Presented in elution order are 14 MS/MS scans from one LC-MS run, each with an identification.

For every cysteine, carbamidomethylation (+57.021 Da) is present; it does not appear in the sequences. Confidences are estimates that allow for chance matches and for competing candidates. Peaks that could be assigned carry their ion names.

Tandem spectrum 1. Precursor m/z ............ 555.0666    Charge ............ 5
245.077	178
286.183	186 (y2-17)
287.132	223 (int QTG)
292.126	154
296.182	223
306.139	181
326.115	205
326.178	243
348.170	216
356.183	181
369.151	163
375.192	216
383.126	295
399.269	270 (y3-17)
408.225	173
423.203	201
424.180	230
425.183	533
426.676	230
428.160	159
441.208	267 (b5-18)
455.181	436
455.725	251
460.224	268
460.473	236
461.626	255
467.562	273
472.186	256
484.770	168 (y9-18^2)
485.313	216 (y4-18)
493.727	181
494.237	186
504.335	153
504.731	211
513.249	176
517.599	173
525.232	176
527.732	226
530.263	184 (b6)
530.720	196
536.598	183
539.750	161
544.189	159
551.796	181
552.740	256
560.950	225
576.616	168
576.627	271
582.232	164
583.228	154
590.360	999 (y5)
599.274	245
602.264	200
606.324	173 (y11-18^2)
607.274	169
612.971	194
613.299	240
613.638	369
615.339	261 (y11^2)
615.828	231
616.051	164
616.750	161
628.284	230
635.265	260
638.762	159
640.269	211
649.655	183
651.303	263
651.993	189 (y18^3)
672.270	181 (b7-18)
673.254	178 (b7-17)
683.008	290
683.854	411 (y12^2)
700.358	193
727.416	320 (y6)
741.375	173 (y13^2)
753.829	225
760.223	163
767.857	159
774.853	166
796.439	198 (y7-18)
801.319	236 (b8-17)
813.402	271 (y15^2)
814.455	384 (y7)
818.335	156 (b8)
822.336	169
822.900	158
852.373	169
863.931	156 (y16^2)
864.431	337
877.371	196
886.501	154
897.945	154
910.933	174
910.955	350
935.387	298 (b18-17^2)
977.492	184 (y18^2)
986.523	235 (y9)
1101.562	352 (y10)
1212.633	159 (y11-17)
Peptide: QATASACQVQTGSDHKDTASHSSLKR, 0.90
Molecular formula: C110H183N39O43S
Theoretical neutral mass: 2770.3053 Da
Matched intensity: 31%

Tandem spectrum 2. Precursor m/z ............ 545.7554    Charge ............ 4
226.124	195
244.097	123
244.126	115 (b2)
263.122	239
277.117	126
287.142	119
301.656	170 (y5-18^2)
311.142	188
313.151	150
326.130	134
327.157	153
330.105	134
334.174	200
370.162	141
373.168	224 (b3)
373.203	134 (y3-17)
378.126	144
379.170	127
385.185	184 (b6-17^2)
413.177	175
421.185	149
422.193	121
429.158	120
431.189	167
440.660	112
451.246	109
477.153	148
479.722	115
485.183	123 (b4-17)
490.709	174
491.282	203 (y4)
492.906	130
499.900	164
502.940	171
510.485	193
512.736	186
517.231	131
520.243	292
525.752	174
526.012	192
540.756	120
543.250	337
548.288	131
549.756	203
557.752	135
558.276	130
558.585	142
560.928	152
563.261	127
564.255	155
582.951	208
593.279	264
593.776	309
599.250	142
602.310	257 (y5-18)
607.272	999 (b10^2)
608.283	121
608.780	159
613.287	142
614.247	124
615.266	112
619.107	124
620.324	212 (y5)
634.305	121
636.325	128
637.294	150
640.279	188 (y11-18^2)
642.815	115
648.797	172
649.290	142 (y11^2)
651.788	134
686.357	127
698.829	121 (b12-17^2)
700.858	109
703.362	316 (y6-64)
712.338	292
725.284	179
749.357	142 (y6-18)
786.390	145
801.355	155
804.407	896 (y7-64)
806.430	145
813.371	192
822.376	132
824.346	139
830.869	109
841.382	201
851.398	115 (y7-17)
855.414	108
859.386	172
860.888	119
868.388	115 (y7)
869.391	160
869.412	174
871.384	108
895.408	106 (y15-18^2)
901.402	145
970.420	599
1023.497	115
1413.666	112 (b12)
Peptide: DKEEQRPSNEVTM[Oxidation]ETDKK, 0.90
Molecular formula: C87H146N26O37S
Theoretical neutral mass: 2179.0063 Da
Matched intensity: 27%

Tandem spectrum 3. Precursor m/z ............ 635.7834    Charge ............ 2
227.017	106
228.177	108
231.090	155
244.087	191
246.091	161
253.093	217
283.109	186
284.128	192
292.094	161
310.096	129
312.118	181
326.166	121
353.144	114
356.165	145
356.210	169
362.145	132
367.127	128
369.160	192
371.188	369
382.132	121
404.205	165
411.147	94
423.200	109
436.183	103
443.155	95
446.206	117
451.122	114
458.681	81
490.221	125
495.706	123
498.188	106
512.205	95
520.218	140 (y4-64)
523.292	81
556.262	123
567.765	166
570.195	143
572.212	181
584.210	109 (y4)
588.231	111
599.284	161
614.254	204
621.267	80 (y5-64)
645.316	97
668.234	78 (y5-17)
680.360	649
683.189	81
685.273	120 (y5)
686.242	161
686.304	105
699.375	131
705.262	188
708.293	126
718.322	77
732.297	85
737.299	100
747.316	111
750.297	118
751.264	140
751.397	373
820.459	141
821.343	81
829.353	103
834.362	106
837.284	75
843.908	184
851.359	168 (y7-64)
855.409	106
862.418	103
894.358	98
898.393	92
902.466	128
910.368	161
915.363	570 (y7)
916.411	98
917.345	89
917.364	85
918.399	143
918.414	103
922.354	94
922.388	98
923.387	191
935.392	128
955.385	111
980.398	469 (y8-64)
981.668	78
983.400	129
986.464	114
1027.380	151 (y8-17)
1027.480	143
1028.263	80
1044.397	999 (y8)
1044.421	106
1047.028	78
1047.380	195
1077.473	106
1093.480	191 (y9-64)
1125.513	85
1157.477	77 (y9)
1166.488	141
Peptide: IIETETM[Oxidation]M[Oxidation]DR, 0.90
Molecular formula: C50H87N13O21S2
Theoretical neutral mass: 1269.5581 Da
Matched intensity: 21%

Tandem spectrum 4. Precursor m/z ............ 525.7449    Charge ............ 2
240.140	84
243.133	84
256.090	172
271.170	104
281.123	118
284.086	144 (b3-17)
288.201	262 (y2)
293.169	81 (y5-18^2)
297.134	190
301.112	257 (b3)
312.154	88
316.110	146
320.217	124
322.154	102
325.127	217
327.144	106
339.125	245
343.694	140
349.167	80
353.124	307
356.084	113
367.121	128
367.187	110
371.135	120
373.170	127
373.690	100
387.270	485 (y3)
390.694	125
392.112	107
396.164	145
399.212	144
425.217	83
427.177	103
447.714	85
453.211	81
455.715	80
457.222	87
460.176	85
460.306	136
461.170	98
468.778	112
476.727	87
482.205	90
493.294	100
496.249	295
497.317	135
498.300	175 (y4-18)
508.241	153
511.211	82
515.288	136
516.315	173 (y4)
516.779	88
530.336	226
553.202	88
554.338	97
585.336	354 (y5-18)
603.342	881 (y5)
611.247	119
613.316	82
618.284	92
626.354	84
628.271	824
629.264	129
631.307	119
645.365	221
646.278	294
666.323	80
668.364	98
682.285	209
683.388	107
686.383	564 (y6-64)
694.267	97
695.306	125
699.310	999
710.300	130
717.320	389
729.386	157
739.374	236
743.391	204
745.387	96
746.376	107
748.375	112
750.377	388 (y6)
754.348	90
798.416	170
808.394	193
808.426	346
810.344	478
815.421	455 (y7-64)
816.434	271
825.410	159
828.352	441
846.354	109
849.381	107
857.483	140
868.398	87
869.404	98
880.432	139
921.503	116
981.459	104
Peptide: GNEM[Oxidation]SEVLR, 0.99
Molecular formula: C41H71N13O17S
Theoretical neutral mass: 1049.4812 Da
Matched intensity: 23%

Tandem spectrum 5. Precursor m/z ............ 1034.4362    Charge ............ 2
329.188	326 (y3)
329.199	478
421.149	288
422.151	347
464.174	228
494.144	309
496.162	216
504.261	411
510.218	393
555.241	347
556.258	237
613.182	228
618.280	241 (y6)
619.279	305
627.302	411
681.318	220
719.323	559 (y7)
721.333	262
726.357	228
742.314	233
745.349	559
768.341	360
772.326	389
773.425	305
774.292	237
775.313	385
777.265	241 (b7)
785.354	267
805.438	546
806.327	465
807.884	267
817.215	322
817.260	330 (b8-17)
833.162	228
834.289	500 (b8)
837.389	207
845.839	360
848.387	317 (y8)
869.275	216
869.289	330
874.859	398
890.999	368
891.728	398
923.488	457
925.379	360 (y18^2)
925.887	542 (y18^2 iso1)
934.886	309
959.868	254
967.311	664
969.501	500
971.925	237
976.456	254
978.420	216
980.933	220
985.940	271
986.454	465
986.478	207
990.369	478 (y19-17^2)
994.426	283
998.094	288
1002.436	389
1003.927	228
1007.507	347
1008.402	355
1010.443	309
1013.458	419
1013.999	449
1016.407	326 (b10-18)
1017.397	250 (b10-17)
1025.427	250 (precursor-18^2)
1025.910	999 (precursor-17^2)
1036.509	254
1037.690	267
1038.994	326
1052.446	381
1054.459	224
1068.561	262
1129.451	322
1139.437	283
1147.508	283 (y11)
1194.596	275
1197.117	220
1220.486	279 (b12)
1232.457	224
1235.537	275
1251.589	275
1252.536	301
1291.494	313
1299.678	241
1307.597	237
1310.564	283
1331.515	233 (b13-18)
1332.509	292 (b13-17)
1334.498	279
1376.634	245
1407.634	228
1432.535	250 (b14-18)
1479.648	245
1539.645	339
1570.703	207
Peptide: AM[Oxidation]AEEDNGSIGEETDSSPGR, 0.90
Molecular formula: C79H126N24O39S
Theoretical neutral mass: 2066.8335 Da
Matched intensity: 22%

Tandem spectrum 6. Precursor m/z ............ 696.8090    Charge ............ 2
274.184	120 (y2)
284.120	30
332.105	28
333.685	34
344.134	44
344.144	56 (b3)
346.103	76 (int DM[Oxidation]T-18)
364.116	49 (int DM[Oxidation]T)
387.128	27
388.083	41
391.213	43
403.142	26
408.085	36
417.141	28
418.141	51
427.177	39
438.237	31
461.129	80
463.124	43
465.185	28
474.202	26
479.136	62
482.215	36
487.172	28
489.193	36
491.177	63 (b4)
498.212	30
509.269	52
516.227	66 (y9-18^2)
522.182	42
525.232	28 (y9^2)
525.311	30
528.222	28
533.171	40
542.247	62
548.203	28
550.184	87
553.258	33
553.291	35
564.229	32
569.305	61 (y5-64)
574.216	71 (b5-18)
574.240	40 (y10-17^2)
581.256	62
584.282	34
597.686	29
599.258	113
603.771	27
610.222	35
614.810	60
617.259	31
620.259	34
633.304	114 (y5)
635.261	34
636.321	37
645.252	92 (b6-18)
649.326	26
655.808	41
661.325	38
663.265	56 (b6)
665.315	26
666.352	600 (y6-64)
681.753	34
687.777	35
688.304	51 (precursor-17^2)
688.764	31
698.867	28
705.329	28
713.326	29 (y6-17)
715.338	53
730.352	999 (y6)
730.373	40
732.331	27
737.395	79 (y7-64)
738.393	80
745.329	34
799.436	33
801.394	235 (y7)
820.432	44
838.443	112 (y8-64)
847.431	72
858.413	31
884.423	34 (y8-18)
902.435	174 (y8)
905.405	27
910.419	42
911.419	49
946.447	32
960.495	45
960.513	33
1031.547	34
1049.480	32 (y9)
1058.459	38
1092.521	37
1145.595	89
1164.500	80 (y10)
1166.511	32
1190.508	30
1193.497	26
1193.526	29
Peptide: IDDM[Oxidation]TAPPM[Oxidation]DVR, 0.99
Molecular formula: C56H93N15O22S2
Theoretical neutral mass: 1391.6061 Da
Matched intensity: 52%

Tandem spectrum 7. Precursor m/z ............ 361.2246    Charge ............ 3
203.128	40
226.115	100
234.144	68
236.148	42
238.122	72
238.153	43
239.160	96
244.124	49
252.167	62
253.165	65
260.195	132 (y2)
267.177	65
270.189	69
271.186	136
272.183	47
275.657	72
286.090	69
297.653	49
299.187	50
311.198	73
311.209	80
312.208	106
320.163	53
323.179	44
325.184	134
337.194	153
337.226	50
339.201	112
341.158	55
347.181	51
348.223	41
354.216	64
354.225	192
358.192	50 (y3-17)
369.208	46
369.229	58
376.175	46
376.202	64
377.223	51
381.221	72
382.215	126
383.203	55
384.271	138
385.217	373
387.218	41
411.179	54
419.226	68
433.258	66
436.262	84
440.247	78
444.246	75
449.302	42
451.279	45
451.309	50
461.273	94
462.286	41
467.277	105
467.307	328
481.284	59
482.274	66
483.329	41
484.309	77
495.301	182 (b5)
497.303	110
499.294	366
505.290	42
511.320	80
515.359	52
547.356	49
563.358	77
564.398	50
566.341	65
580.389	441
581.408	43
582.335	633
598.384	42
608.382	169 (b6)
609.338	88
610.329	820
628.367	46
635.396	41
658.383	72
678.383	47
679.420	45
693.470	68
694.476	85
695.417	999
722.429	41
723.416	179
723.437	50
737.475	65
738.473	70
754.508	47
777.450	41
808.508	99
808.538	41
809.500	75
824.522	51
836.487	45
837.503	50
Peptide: LLGPNIVDLK, 0.85
Molecular formula: C50H88N12O14
Theoretical neutral mass: 1080.6543 Da
Matched intensity: 5%

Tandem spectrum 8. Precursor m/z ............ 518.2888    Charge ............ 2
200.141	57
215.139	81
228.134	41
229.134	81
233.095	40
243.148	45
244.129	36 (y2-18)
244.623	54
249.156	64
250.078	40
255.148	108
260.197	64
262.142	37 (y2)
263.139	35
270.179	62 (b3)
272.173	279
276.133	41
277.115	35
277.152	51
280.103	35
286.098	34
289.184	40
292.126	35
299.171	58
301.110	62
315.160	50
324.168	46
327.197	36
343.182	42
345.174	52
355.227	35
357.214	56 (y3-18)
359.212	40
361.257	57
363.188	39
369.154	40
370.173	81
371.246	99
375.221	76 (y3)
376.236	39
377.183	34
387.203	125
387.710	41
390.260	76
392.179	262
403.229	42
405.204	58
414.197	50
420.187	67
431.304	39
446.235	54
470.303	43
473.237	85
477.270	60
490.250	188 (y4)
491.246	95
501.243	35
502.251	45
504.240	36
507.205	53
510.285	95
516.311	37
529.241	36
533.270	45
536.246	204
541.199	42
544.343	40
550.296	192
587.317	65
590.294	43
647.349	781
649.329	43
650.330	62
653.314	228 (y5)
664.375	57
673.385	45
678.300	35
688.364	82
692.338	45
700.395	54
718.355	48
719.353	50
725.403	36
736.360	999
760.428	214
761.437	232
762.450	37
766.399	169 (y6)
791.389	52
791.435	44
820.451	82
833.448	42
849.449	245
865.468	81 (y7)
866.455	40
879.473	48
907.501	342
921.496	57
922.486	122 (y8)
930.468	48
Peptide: LGVLYDLDK, 0.90
Molecular formula: C48H78N10O15
Theoretical neutral mass: 1034.5648 Da
Matched intensity: 12%
Likely interfering peptide: WISIMTER (2+, m/z 518.26): b3 387.203, y4 536.246, y5 649.329, y6 736.360, y7 849.449

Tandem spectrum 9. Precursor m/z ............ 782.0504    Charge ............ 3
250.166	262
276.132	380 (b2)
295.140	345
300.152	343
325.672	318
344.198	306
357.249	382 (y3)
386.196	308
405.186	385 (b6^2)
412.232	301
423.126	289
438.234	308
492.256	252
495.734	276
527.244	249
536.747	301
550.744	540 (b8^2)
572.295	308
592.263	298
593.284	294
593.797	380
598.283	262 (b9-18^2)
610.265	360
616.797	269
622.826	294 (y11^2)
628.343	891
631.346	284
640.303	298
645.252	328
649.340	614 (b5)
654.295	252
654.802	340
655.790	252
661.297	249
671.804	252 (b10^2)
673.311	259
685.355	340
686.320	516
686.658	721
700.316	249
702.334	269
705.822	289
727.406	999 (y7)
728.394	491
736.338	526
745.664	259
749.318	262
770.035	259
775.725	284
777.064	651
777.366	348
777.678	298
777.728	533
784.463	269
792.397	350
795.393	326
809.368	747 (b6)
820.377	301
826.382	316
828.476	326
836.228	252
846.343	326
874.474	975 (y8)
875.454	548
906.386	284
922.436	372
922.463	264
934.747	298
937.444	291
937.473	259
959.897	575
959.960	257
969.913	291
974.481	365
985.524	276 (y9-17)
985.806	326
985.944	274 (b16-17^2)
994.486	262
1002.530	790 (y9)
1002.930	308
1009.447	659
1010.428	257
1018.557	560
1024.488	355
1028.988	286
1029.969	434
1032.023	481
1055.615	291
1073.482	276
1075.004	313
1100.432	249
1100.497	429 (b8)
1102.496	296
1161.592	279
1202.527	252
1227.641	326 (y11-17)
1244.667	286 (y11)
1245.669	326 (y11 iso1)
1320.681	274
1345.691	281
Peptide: M[Oxidation]KPYLCYQLEQFNGQAPLK, 0.90
Molecular formula: C106H162N26O30S2
Theoretical neutral mass: 2343.1392 Da
Matched intensity: 23%

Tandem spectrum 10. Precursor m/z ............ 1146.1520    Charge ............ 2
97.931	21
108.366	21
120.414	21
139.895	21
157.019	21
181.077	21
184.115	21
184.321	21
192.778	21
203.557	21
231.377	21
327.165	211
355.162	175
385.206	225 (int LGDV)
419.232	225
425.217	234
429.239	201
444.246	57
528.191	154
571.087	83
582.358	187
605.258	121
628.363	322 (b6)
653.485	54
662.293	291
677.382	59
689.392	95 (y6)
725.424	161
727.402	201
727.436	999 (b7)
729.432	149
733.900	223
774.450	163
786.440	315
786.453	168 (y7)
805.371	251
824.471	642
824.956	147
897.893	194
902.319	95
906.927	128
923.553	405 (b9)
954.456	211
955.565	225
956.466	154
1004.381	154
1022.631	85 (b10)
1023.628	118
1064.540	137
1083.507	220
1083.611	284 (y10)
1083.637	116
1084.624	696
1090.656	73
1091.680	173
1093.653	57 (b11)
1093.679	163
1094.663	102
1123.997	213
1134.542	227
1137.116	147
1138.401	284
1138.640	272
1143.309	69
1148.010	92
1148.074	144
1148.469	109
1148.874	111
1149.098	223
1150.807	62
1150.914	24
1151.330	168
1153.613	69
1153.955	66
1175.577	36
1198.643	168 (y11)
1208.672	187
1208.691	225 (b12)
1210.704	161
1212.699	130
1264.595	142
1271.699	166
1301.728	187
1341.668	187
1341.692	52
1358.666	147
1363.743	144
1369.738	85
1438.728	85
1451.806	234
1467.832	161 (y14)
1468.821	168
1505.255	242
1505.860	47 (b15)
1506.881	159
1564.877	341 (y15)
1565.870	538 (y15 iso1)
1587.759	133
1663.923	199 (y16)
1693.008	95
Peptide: KTLLGDVPVVADPTVPNVTVTR, 0.90
Molecular formula: C102H175N27O32
Theoretical neutral mass: 2290.2896 Da
Matched intensity: 26%

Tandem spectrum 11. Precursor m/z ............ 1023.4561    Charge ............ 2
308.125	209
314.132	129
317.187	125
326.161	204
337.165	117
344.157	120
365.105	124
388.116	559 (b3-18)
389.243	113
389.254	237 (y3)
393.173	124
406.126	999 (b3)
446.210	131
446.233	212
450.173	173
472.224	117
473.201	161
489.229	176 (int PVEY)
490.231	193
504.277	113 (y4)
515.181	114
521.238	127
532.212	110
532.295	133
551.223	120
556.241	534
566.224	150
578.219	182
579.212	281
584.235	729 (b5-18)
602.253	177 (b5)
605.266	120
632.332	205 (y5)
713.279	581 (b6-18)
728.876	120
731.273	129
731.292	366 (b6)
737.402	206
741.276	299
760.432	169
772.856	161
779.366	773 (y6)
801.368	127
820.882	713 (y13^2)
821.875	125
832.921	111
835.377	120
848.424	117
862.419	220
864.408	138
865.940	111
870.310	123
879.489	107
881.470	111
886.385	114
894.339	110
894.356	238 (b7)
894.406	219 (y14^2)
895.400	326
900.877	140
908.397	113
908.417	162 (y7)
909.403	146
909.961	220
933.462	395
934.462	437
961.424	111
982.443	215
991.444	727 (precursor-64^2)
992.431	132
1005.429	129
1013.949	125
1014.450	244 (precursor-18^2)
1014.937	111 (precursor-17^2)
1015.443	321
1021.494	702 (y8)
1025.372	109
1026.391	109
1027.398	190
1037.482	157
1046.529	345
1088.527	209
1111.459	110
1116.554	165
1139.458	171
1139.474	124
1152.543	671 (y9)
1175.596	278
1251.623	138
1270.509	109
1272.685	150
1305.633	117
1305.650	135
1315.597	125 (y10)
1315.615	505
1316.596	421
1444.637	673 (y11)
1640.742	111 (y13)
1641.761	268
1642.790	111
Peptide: EEM[Oxidation]PVEYMLEM[Oxidation]QDITR, 0.90
Molecular formula: C85H136N20O32S3
Theoretical neutral mass: 2044.8792 Da
Matched intensity: 41%

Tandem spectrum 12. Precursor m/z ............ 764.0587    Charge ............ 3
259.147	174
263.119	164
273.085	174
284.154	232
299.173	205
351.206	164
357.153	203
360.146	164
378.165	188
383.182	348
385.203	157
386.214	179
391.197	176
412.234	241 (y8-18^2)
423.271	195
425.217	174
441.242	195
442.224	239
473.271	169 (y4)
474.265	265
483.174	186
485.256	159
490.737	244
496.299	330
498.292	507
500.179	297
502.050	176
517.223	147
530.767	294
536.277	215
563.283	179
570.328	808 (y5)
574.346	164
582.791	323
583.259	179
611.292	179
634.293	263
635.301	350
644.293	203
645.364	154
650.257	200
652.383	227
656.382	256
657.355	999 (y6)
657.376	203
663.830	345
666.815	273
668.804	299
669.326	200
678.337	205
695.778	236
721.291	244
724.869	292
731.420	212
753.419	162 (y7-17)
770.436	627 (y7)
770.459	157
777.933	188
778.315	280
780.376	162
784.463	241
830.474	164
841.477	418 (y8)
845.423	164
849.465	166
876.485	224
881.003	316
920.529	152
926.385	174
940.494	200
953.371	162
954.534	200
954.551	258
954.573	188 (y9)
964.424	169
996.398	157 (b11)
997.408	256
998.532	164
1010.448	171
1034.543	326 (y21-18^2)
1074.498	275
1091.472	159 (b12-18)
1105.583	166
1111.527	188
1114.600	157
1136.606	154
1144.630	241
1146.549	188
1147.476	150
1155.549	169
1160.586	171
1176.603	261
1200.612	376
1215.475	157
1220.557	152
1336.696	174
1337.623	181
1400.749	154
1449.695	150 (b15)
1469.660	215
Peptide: GFGGAM[Oxidation]TDATALNILALSPPTQK, 0.90
Molecular formula: C100H164N26O33S
Theoretical neutral mass: 2289.1675 Da
Matched intensity: 19%

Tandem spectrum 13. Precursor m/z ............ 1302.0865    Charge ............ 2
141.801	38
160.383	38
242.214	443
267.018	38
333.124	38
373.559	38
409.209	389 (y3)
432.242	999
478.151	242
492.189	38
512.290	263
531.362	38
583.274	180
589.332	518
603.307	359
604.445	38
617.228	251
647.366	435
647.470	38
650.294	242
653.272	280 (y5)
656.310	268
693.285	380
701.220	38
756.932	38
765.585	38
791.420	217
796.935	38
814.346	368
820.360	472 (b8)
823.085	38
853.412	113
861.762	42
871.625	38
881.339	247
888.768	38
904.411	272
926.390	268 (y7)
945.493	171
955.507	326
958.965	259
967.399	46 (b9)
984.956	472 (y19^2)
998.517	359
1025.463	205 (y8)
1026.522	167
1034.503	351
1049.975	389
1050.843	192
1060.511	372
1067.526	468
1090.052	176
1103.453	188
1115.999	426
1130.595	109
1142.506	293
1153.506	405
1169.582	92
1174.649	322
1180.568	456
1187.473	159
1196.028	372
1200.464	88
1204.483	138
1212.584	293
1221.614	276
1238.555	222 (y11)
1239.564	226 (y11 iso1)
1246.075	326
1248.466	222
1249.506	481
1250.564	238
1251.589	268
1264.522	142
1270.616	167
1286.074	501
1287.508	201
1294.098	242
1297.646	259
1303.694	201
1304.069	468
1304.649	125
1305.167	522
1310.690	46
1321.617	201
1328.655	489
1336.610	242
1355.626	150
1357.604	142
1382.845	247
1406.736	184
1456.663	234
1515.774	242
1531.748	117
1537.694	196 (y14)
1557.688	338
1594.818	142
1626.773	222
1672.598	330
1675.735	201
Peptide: NFIMEGGAM[Oxidation]VLADGGVVCIDEFDK, 0.85; NFIM[Oxidation]EGGAMVLADGGVVCIDEFDK, 0.05
The site of the modification is ambiguous.
Molecular formula: C112H175N27O38S3
Theoretical neutral mass: 2602.1753 Da
Matched intensity: 12%

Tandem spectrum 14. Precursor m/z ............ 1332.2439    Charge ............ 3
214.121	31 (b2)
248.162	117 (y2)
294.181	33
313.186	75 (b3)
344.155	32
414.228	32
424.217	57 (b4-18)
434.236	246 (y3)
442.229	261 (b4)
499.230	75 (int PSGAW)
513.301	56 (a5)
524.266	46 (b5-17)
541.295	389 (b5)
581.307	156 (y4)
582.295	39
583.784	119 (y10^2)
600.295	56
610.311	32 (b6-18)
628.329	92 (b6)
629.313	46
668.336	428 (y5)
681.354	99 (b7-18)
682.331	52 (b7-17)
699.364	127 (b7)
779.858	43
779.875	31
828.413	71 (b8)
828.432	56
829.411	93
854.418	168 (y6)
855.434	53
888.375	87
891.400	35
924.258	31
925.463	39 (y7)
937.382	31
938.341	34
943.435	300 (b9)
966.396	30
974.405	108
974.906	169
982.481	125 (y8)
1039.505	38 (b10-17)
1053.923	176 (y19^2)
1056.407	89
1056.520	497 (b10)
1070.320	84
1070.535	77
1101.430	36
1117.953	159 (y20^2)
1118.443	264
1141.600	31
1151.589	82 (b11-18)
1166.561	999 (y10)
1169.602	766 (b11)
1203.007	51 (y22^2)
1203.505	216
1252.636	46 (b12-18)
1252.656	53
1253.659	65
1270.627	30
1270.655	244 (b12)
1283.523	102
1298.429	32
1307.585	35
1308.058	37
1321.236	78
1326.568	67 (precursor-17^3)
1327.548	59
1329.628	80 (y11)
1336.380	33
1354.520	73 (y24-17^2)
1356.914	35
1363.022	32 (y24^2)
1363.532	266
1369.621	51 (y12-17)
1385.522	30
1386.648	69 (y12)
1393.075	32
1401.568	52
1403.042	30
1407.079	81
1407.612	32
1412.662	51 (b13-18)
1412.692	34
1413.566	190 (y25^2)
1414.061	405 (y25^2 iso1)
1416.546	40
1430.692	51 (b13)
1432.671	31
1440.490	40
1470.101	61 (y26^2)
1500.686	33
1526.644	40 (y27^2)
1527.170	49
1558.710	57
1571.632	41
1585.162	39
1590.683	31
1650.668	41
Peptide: VNVEVSAEDLLTCCGIQCGDGCNGGYPSGAWSFWTK, 0.98
Molecular formula: C170H252N46O58S4
Theoretical neutral mass: 3993.7066 Da
Matched intensity: 69%

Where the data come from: The sample was taken from Mus musculus. Experimental condition: material: spleen macrophages; health: beta-thalassemia; genotype: Hbbth3/+ (heterozygous beta1/beta2 globin deletion). Digestion: trypsin. Measured on timsTOF Pro 2.